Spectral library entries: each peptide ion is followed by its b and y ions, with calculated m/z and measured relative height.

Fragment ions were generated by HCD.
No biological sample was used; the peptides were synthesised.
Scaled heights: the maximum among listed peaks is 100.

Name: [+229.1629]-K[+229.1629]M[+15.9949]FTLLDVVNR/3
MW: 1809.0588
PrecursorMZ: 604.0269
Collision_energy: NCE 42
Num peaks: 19
175.12 64 y1
289.16 9 y2
294.22 18 b1++
367.74 4 b2++
388.23 10 y3
441.27 4 b3++
487.30 100 y4
491.79 6 b4++
548.34 7 b5++
587.43 7 b1
602.33 17 y5
604.88 4 b6++
662.39 17 b7++
715.41 13 y6
734.46 2 b2
761.46 2 b9++
828.49 20 y7
929.54 6 y8
1076.61 6 y9

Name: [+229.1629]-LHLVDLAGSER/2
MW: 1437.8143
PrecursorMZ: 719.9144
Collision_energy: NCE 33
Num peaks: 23
175.12 36 y1
304.16 3 y2
343.25 68 b1
391.19 3 y3
404.25 22 b5++
448.22 7 y4
460.79 6 b6++
480.31 43 b2
496.31 5 b7++
519.25 5 y5
524.82 6 b8++
548.79 14 y10++
593.40 23 b3
632.34 100 y6
692.47 15 b4
747.36 20 y7
807.49 60 b5
846.43 36 y8
920.58 8 b6
959.52 34 y9
991.61 9 b7
1048.64 6 b8
1096.57 55 y10

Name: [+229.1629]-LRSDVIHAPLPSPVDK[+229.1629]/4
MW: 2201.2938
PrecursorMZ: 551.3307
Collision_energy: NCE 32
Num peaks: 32
343.25 1 b1
344.22 66 y4++
350.88 10 b7+++
351.21 10 b4++
374.56 16 b8+++
376.28 27 y1
387.73 5 y5++
400.75 1 b5++
406.91 19 b9+++
436.26 17 y6++
444.60 28 b10+++
457.29 7 b6++
476.96 1 b11+++
491.30 52 y2
505.97 5 b12+++
525.82 45 b7++
538.32 3 b13+++
561.34 100 b8++
590.37 24 y3
609.86 24 b9++
645.37 1 y10++
666.40 76 b10++
687.42 48 y4
701.41 4 b4
758.45 14 b12++
774.46 17 y5
800.48 2 b5
871.51 20 y6
913.57 7 b6
984.59 1 y7
1050.63 3 b7
1121.66 7 b8

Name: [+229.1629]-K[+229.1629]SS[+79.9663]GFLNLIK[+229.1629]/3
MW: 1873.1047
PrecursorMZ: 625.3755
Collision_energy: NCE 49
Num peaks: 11
294.22 12 b1++
337.73 9 b2++
358.75 2 y4++
376.28 100 y1
415.29 2 y5++
489.36 43 y2
517.33 9 y7++
587.43 15 b1
602.44 12 y3
716.49 10 y4
829.57 4 y5

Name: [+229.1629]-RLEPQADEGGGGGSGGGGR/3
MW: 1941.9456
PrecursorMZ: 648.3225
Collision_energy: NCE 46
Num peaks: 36
175.12 42 y1
193.64 35 b1++
232.14 5 y2
245.62 3 y6++
250.18 5 b2++
289.16 11 y3
314.70 75 b3++
346.18 26 y4
363.23 45 b4++
386.27 35 b1
403.20 52 y5
427.26 71 b5++
462.78 18 b6++
490.24 30 y6
499.36 8 b2
520.29 100 b7++
547.26 29 y7
584.81 15 b8++
604.28 31 y8
628.40 39 b3
641.83 11 b10++
661.30 32 y9
670.34 10 b11++
698.85 6 b12++
718.32 38 y10
725.45 13 b4
727.37 4 b13++
775.34 86 y11
853.51 17 b5
884.92 2 b18++
904.39 49 y12
924.55 4 b6
1019.41 16 y13
1039.57 19 b7
1090.45 12 y14
1315.56 7 y16

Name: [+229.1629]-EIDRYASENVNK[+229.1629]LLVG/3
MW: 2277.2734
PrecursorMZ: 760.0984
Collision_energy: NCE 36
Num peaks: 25
175.11 22 y2
288.19 7 y3
359.21 41 b1
372.22 52 b4++
453.75 7 b5++
472.30 41 b2
489.27 11 b6++
532.78 15 b7++
587.32 100 b3
597.30 74 b8++
654.33 89 b9++
703.86 41 b10++
758.53 22 y5
760.88 41 b11++
846.49 63 y13++
872.58 44 y6
904.00 26 y14++
939.51 19 b12++
960.54 59 y15++
971.65 15 y7
996.05 22 b13++
1052.59 30 b14++
1085.69 22 y8
1307.64 22 b9
1520.75 7 b11

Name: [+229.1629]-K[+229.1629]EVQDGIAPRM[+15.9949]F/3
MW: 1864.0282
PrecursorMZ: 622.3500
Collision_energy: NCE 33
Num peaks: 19
166.09 6 y1
294.22 7 b1++
313.12 2 y2
358.74 44 b2++
408.27 25 b3++
472.30 21 b4++
529.82 100 b5++
558.33 33 b6++
566.28 5 y4
614.87 38 b7++
637.31 5 y5
650.39 60 b8++
698.91 2 b9++
716.47 3 b2
807.42 14 y7
922.45 3 y8
1050.50 2 y9
1228.73 2 b7
1299.77 2 b8

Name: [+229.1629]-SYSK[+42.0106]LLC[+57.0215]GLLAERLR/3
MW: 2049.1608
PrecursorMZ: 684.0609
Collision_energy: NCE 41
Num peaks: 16
175.12 54 y1
222.66 19 y3++
288.20 15 y2
317.20 19 b1
322.70 7 y5++
444.30 12 y3
480.27 21 b2
644.38 11 y5
737.40 100 b4
739.42 23 b11++
742.44 7 y12++
757.47 11 y6
850.49 63 b5
927.57 9 y8
963.57 16 b6
1087.60 8 y9

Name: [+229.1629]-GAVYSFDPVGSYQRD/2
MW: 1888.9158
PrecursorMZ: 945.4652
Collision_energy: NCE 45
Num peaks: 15
134.04 2 y1
287.19 55 b1
290.15 6 y2
358.23 100 b2
418.20 4 y3
457.30 54 b3
581.27 5 y4
620.36 28 b4
668.30 2 y5
707.39 20 b5
725.32 4 y6
824.39 2 y7
854.46 3 b6
921.44 54 y8
969.49 24 b7

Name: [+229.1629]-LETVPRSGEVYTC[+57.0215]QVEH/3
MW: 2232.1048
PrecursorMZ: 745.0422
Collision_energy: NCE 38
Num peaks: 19
156.08 100 y1
285.12 12 y2
343.25 10 b1
384.19 4 y3
463.29 3 b6++
472.30 12 b2
535.31 1 b8++
573.34 14 b3
599.84 29 b9++
649.37 22 b10++
672.41 19 b4
730.90 20 b11++
781.42 11 b12++
861.44 10 b13++
925.47 13 b14++
975.00 2 b15++
1039.52 2 b16++
1198.66 2 b9
1297.73 1 b10

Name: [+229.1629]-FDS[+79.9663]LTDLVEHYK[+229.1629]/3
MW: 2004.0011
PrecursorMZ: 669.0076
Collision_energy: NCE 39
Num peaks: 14
338.70 45 y3++
376.28 75 y1
377.24 6 b1
403.22 10 y4++
452.76 9 y5++
492.27 19 b2
509.30 13 y6++
539.34 100 y2
676.40 53 y3
805.44 39 y4
904.51 10 y5
988.42 28 b6
1101.51 8 b7
1329.62 3 b9